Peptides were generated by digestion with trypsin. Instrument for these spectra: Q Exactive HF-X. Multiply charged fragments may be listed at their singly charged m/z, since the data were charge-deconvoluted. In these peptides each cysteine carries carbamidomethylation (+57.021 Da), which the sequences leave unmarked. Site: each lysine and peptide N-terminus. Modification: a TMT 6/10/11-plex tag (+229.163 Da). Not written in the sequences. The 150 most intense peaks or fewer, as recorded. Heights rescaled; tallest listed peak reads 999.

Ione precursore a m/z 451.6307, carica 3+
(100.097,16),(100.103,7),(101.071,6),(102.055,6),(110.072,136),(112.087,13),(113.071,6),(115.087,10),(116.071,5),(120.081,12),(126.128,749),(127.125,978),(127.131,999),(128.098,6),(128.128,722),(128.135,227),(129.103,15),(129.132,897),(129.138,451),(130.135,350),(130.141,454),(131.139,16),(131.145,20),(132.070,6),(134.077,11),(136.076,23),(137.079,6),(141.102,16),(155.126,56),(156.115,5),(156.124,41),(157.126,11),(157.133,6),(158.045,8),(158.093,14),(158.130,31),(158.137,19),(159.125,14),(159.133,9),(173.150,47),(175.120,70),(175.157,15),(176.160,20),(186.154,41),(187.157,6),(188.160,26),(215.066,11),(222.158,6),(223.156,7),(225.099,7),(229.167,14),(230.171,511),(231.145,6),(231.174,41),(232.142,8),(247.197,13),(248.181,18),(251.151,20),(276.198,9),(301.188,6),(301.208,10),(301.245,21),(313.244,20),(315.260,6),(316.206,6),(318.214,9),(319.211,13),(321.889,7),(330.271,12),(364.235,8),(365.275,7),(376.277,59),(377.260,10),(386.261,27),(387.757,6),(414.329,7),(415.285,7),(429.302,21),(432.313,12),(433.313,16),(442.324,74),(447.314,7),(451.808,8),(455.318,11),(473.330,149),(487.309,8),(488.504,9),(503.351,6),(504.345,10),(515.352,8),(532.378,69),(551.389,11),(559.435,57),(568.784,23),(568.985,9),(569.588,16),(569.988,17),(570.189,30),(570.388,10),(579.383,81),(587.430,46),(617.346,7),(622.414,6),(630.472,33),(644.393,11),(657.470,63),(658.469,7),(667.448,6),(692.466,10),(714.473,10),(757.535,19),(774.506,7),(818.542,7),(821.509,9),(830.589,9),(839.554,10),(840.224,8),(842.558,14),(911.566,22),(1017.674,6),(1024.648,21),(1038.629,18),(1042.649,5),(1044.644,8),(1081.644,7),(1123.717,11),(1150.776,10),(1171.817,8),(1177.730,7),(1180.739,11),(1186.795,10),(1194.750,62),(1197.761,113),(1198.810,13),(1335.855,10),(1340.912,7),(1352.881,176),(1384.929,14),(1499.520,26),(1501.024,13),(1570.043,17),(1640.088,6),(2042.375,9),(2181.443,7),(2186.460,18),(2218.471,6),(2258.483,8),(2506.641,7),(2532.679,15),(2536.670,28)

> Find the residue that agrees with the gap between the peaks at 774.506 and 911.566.
For a gap of 137.060, the match is histidine (H), with residue mass 137.059.

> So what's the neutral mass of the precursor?
First m/z − 1.00728, then × 3: 1351.870 Da.

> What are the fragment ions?
175.120: y1, 532.378: y2, 774.506: y4, 387.757: y4²⁺, 911.566: y5, 1024.648: y6, 442.324: b2, 579.383: b3, 692.466: b4, 821.509: b5, 158.093: y1-NH3, 515.352: y2-NH3, 644.393: y3-NH3, 301.245: a1, 414.329: a2, 551.389: a3, 1352.881: precursor, 102.055: E immonium, 110.072: H immonium, 112.087: R-NH3 immonium, 230.171: tag ion, 126.128: tag reporter, 127.125: tag reporter, 127.131: tag reporter, 128.128: tag reporter, 128.135: tag reporter, 129.132: tag reporter, 129.138: tag reporter, 130.135: tag reporter, 130.141: tag reporter, 131.139: tag reporter, 131.145: tag reporter, 231.174: tag ion iso1

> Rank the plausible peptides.
VLHLEKR
Chance of being right: 0.99

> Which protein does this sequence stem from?
Extended synaptotagmin-2 (ESYT2, A0FGR8), residues 654 to 660.

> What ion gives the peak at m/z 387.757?
That's y4²⁺ at m/z 387.757, in other words the last 4 residues (LEKR), charge 2+.

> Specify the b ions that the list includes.
b2, b3, b4 and b5.

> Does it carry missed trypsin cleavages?
The missed-cleavage count is 1, with no cut after K6.